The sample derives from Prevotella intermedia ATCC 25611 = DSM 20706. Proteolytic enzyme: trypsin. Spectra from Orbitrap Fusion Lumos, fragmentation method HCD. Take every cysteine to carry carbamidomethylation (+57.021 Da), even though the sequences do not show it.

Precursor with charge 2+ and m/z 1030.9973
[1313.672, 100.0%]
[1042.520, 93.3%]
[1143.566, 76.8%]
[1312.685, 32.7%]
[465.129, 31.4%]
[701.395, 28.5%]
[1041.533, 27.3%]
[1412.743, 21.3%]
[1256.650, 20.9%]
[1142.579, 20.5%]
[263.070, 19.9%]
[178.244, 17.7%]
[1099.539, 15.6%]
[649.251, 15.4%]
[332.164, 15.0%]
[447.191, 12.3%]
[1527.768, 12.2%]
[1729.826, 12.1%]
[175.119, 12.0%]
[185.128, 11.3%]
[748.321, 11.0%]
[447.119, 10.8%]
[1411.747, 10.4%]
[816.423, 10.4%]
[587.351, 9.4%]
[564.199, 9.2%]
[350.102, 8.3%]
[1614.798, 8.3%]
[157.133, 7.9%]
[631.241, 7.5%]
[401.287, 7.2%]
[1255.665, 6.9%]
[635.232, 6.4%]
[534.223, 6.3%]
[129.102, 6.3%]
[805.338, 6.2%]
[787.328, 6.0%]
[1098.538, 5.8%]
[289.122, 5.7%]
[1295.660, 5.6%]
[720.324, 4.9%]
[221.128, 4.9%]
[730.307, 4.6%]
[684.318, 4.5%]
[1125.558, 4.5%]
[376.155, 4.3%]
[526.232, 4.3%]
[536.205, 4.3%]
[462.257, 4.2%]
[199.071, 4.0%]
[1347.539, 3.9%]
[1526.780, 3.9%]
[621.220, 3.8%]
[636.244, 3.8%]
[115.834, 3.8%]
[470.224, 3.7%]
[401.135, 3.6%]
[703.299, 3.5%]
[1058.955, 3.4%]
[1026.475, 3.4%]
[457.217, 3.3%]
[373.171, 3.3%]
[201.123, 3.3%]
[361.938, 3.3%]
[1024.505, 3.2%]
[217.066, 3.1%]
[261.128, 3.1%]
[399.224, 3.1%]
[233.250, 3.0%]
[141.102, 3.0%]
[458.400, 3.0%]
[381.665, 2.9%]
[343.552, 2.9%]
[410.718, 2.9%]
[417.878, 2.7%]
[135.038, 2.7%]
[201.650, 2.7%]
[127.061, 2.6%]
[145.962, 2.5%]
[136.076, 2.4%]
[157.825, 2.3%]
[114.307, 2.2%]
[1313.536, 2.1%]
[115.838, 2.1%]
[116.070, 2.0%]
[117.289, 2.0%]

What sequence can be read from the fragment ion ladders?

The precursor is at m/z 1030.9973, its charge is 2+, and its neutral mass is 2059.980 Da.

Start at 19.018 (water plus a proton) and follow the y series from the C-terminus:
y1 175.119: +156.101 = R
y3 401.287: +226.168 = a mass that would fit L/I + L/I
y 587.351: +186.064 = a gap, perhaps W, or A + D, or E + G
y 701.395: +114.044 = N
y 816.423: +115.028 = a mass that would fit D
y 1042.520: +226.097 = a gap, perhaps E + P
y 1143.566: +101.046 = T
y 1256.650: +113.084 = L/I
y 1313.672: +57.022 = G
y 1412.743: +99.071 = V
y 1527.768: +115.025 = D
y 1614.798: +87.030 = S
y 1729.826: +115.028 = D
Subtracting the last y ion from MH+: 331.16 = an unassigned stretch

b-ion ladder, read starting at the N-terminus, from a single proton (1.007):
b2 185.128: +184.121 = a gap, perhaps A + L/I
b3 332.164: +147.036 = M(+15.99)
b4 447.191: +115.027 = D
b5 534.223: +87.032 = S
b6 649.251: +115.028 = D
b7 748.321: +99.070 = V
b8 805.338: +57.017 = G

Result: <gap 184.121>M[Oxidation]DSDVGLT<gap 226.097><gap 115.028>N<gap 186.064><gap 226.168>R, incomplete where a mass is shown. L = Leu or Ile.

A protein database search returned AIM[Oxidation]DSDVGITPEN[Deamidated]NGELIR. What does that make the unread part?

AI accounts for the 184.121 gap (calc. 184.121).
PE accounts for the 226.097 gap (calc. 226.095).
N[Deamidated] accounts for the 115.028 gap (calc. 115.027).
GE accounts for the 186.064 gap (calc. 186.064).
LI accounts for the 226.168 gap (calc. 226.168).
Calculated mass 2059.973 Da; observed 2059.980 Da.

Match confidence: probable
Not ruled out: AIM[Oxidation]DSDVGITPENN[Deamidated]GELIR: unlikely
Ion assignments, assuming the first:
ion	m/z
y1	175.119
y3	401.287
y5	587.351
y6	701.395
y7	816.423
y9	1042.520
y10	1143.566
y11	1256.650
y12	1313.672
y13	1412.743
y14	1527.768
y15	1614.798
y16	1729.826
b2	185.128
b3	332.164
b4	447.191
b5	534.223
b6	649.251
b7	748.321
b8	805.338
y9-H2O	1024.505
y10-H2O	1125.558
y12-H2O	1295.660
b5-CH4SO	470.224
b6-H2O	631.241
b7-CH4SO	684.318
b7-H2O	730.307
b8-H2O	787.328
a2	157.133
a7	720.324
internal IM[Oxidation]	261.128
internal M[Oxidation]D	263.070
internal M[Oxidation]DS	350.102
internal IM[Oxidation]D	376.155
internal M[Oxidation]DSD	465.129